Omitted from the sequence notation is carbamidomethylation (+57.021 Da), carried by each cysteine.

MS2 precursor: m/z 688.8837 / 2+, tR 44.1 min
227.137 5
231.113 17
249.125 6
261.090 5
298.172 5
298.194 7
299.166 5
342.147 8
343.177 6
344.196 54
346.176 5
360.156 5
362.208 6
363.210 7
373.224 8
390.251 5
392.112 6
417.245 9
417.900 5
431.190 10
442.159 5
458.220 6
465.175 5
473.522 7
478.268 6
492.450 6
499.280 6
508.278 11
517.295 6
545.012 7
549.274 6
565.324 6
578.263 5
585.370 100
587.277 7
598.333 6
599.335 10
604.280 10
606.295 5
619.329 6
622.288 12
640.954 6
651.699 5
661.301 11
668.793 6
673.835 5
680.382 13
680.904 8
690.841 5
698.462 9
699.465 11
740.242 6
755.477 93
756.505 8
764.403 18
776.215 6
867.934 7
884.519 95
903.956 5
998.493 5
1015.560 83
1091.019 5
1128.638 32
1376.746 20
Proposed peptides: {"FTIMEGLPVTIR": 0.99}
Elemental formula: C63H105N15O17S; Mass error: -0.4 ppm; Cleavages seen: 6 of 11; Protein's organism: Caulobacter vibrioides; Precursor neutral mass: 1375.753 Da; Cleavage: one end was not made by the enzyme; Residues whose order the peaks leave open: F1-T2, P8-R12
Peak labels:
- b2-H2O, 231.113
- b2, 249.125
- int. ME, 261.090
- b3-H2O, 344.196
- b3, 362.208
- y9-H2O²⁺, 499.280
- y9²⁺, 508.278
- y5, 585.370
- b5-H2O, 604.280
- b5, 622.288
- b6-H2O, 661.301
- prec-NH3²⁺, 680.382
- y6, 698.462
- y7, 755.477
- y8, 884.519
- y9, 1015.560
- y10, 1128.638

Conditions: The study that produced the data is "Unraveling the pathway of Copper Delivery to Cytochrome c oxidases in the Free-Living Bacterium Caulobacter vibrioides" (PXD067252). In terms of species, the sample is from Caulobacter vibrioides NA1000. The sample: strain: NA1000; material: whole cells. Cleaved with trypsin. Source instrument: timsTOF Pro.